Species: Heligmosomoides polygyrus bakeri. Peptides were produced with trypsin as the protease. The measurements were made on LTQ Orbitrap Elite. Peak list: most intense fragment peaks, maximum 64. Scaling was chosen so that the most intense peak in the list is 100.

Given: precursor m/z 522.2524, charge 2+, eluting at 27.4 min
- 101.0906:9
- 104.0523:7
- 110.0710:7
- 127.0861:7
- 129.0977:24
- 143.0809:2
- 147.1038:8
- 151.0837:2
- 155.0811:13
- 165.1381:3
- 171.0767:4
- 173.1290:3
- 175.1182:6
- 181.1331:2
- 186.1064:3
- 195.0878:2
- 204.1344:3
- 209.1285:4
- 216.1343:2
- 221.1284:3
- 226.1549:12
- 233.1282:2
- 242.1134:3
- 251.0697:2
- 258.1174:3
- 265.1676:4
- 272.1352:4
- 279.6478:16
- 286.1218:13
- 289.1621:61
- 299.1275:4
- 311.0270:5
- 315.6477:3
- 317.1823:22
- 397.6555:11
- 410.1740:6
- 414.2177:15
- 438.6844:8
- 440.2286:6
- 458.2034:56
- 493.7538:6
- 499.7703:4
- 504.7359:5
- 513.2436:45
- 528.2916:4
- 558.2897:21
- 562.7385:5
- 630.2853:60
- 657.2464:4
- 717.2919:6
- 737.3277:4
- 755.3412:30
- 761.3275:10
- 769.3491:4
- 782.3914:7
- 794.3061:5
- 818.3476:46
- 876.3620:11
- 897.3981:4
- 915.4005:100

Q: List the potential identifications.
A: KPGMPEDNR (0.99)

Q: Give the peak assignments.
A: 104.05 = M immonium, 127.09 = internal-PG-28, 155.08 = internal-PG, 175.12 = y1, 209.13 = b2-17, 226.15 = b2, 258.12 = y4-18(2+), 265.17 = b3-18, 272.14 = y2-17, 286.12 = internal-PGM, 289.16 = y2, 315.65 = y5(2+), 414.22 = b4, 458.20 = y8(2+), 513.24 = parent-18(2+), 630.29 = y5, 737.33 = b7-18, 755.34 = b7, 761.33 = y6, 818.35 = y7, 897.40 = y8-18, 915.40 = y8